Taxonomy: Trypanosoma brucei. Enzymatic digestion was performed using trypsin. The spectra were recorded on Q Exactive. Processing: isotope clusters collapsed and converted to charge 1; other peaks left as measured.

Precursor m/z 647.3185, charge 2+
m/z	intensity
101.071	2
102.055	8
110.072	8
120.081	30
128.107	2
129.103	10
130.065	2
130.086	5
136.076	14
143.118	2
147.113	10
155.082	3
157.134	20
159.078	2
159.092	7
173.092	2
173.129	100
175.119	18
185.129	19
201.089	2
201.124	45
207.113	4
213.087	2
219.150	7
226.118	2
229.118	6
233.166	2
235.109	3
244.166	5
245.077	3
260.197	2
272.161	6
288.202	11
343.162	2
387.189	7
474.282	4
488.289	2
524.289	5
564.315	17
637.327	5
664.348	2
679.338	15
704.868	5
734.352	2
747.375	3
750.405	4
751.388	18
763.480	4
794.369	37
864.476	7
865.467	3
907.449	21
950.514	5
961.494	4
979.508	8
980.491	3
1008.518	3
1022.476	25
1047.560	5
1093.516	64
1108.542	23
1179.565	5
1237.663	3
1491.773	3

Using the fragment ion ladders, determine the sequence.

Converting the precursor at m/z 647.3185 (2+) to neutral mass gives 1292.622 Da.

Reading the y ions from the C-terminus, with water plus a proton (19.018) as the start:
y1 175.119: +156.101 = R
y2 288.202: +113.083 = L/I
y4 564.315: +276.113 = a gap that fits E + F (order open)
y5 679.338: +115.023 = D
y6 794.369: +115.031 = D
y7 907.449: +113.080 = L/I
y8 1022.476: +115.027 = D
y9 1093.516: +71.040 = A
Remaining mass between the last y ion and MH+: 200.11 = a gap that fits L/I + S, or T + V (order open)

b ions in order from the N-terminus, measured from a proton (1.007):
b2 201.124: +200.117 = a gap that fits L/I + S, or T + V (order open)
b3 272.161: +71.037 = A
b4 387.189: +115.028 = D

From these steps alone: (200.117 Da)ADLDD(276.113 Da)LR. L = Leu or Ile.

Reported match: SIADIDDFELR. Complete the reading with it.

200.117: SI, 200.116 by calculation
276.113: FE, 276.111 by calculation
Calculated mass 1292.625 Da; observed 1292.622 Da.

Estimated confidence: near certain, 99%
Annotation: 173.129 a2; 1093.516 y9; 201.124 b2; 794.369 y6; 120.081 Imm-F; 1022.476 y8; 907.449 y7; 157.134 internal IA-CO; 185.129 internal IA; 175.119 y1; 564.315 y4; 679.338 y5; 288.202 y2; 102.055 Imm-E; 387.189 b4; 229.118 internal DI; 272.161 b3; 244.166 a3